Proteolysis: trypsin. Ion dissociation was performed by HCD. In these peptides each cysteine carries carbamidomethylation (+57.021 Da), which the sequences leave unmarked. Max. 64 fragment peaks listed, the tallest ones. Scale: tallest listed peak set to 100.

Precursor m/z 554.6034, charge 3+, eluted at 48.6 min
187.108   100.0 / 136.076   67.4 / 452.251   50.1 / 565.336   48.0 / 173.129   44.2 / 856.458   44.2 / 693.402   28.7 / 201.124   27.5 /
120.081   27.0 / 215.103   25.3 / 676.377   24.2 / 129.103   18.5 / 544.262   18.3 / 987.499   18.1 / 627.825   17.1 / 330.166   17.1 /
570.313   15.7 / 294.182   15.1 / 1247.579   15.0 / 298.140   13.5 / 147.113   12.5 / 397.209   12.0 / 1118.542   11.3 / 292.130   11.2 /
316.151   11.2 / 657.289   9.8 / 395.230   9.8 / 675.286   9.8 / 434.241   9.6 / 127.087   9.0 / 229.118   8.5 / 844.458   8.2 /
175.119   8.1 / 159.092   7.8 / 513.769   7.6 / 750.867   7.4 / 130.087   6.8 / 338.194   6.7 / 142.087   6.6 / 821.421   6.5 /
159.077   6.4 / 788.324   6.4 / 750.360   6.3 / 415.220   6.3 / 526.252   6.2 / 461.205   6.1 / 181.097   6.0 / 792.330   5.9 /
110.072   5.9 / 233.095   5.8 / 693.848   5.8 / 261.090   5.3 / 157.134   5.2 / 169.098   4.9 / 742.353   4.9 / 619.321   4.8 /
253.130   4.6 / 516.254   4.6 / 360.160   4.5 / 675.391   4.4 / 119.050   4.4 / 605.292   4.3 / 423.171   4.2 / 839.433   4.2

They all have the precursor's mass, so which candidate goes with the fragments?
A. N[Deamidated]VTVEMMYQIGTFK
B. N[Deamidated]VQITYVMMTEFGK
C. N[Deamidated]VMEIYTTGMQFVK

Selected: A, N[Deamidated]VTVEMMYQIGTFK. Totals of matched b and y ions: 13 for A, 2 for B and 2 for C.

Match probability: 99%
Annotation: [(187.108, "a2"), (136.076, "immonium Y"), (452.251, "y4"), (565.336, "y5"), (173.129, "internal VT-CO"), (856.458, "y7"), (201.124, "internal VT"), (120.081, "immonium F"), (215.103, "b2"), (129.103, "y1-H2O"), (544.262, "b5"), (987.499, "y8"), (330.166, "internal TVE"), (294.182, "y2"), (1247.579, "y10"), (298.140, "b3-H2O"), (147.113, "y1"), (397.209, "b4-H2O"), (1118.542, "y9"), (292.130, "internal YQ"), (316.151, "b3"), (657.289, "b6-H2O"), (395.230, "y3"), (434.241, "y4-H2O"), (229.118, "internal VE"), (130.087, "y1-NH3"), (338.194, "y6-H2O++"), (159.077, "internal GT"), (415.220, "b4"), (526.252, "b5-H2O"), (461.205, "internal TVEM"), (233.095, "internal EM-CO"), (261.090, "internal EM"), (360.160, "internal VEM"), (675.391, "y6-H2O"), (423.171, "internal MYQ"), (839.433, "y7-NH3")]